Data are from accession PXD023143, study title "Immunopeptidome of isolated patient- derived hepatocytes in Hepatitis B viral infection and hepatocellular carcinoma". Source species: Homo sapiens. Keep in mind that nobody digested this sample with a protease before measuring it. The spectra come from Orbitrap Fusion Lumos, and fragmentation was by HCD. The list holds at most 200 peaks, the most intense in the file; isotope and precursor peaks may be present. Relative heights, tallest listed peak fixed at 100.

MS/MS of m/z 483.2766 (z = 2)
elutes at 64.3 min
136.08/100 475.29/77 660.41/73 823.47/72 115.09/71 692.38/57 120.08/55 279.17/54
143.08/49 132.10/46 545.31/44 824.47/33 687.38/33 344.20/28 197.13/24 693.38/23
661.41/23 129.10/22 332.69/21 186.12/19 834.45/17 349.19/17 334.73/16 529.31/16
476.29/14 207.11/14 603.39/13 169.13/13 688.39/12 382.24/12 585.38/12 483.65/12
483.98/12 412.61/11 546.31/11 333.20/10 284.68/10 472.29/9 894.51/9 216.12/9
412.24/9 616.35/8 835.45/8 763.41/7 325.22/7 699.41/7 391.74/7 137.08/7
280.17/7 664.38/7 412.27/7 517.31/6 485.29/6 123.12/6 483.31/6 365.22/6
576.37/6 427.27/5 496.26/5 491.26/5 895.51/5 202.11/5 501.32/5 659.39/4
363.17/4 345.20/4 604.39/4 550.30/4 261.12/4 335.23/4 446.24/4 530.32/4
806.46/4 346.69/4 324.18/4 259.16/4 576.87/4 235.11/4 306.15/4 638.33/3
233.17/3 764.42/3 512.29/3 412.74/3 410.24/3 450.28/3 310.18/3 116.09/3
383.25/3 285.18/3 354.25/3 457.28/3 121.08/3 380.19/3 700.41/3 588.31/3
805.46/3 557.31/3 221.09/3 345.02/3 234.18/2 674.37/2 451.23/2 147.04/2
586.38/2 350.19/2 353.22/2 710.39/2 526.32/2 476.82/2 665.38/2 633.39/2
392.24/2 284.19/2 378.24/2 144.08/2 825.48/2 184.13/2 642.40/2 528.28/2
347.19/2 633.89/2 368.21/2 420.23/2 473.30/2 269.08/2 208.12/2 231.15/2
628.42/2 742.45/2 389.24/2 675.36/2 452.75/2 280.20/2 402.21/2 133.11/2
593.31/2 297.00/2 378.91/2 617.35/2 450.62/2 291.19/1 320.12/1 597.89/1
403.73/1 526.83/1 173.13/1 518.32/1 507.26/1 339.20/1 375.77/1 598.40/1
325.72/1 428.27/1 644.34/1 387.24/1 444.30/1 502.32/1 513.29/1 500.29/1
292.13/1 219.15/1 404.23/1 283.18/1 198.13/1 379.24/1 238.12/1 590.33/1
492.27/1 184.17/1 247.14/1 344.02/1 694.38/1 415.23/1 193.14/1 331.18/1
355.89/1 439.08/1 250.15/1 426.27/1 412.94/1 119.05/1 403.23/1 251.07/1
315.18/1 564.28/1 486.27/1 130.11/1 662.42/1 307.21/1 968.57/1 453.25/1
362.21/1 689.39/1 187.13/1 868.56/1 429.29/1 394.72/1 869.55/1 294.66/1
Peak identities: [(132.10, "y1+"), (279.17, "y2+"), (378.24, "y3+"), (475.29, "y4+"), (603.39, "y5+"), (660.41, "y6+"), (823.47, "y7+"), (412.24, "y7++"), (894.51, "y8+"), (143.08, "b2+"), (306.15, "b3+"), (363.17, "b4+"), (491.26, "b5+"), (294.66, "b6++"), (687.38, "b7+"), (344.20, "b7++"), (834.45, "b8+"), (457.28, "y4-H2O+"), (115.09, "a2+"), (659.39, "a7+"), (806.46, "a8+"), (169.13, "internal PV-CO"), (186.12, "internal GK"), (197.13, "internal PV"), (207.11, "internal AY-CO"), (219.15, "internal VF-CO"), (221.09, "internal YG"), (235.11, "internal AY"), (247.14, "internal VF"), (283.18, "internal GKP"), (292.13, "internal AYG"), (325.22, "internal KPV"), (349.19, "internal YGK"), (382.24, "internal GKPV"), (420.23, "internal AYGK"), (446.24, "internal YGKP"), (472.29, "internal KPVF"), (120.08, "imm(F)"), (136.08, "imm(Y)"), (116.09, "a2+ iso1"), (121.08, "imm(F) iso1"), (133.11, "y1+ iso1"), (137.08, "imm(Y) iso1"), (144.08, "b2+ iso1"), (187.13, "internal GK iso1"), (198.13, "internal PV iso1"), (208.12, "internal AY-CO iso1"), (280.17, "y2+ iso1"), (350.19, "internal YGK iso1"), (383.25, "internal GKPV iso1"), (412.74, "y7++ iso1"), (473.30, "internal KPVF iso1"), (476.29, "y4+ iso1"), (492.27, "b5+ iso1"), (604.39, "y5+ iso1"), (661.41, "y6+ iso1"), (662.42, "y6+ iso2"), (688.39, "b7+ iso1"), (689.39, "b7+ iso2"), (824.47, "y7+ iso1"), (825.48, "y7+ iso2"), (835.45, "b8+ iso1"), (895.51, "y8+ iso1")]
Suggested sequence: AAYGKPVFL (99%)
Precursor mass error: +0.5 ppm
Bonds covered: 8 of 8
Protein match: Phosphatidylcholine-sterol acyltransferase (LCAT, P04180)
Residues: 193-201
Protein's organism: Homo sapiens
Observed mass: 964.539 Da